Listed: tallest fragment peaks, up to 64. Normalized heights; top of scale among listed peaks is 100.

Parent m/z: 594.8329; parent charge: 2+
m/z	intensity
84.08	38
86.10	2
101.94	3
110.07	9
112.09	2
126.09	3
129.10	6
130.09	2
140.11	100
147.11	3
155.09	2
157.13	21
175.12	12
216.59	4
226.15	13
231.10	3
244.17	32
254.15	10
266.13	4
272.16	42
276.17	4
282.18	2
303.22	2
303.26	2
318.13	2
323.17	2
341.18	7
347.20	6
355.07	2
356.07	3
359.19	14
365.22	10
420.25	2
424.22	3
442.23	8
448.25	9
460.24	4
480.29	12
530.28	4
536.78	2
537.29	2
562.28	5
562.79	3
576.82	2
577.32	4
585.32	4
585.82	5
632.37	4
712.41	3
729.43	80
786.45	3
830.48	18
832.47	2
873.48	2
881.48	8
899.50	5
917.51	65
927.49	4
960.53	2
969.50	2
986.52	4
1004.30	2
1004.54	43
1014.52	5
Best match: K(+56.03)SSTPK(+56.03)TATR [0.90]
PTMs: propionylation on K1 and propionylation on K6 | Chemical formula: C50H89N15O18 | Explained intensity: 59% | Bonds covered: 9 of 9 | Protein: Microtubule-associated protein 1S (MAP1S, Q66K74) | Organism: Homo sapiens | Observed mass: 1187.651 Da
What each peak is:
175.12	y1
276.17	y2
347.20	y3
448.25	y4
632.37	y5
729.43	y6
365.22	y6++
830.48	y7
917.51	y8
1004.54	y9
272.16	b2
359.19	b3
460.24	b4
712.41	y6-NH3
899.50	y8-H2O
986.52	y9-H2O
254.15	b2-H2O
341.18	b3-H2O
442.23	b4-H2O
157.13	a1
244.17	a2
282.18	internal PK(+56.03)
112.09	imm(R-NH3)

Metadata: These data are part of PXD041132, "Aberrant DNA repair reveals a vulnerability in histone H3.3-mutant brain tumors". The biological source of the sample is Homo sapiens. The study asks how pediatric glioma histone H3.3 mutations (K27M, G34R, G34V) affect histone modifications alongside aberrant DNA repair. U2OS cells expressing SNAP-tagged wild-type or mutant H3.3 were extracted, and histone bands were profiled for post-translational modifications by label-free LC-MS/MS, with solvent blanks included. Experimental condition: strain: U2OS; material: cells (histone gel bands from total extract). Protease used: trypsin. The instrument was Q Exactive HF, and the fragmentation method was HCD.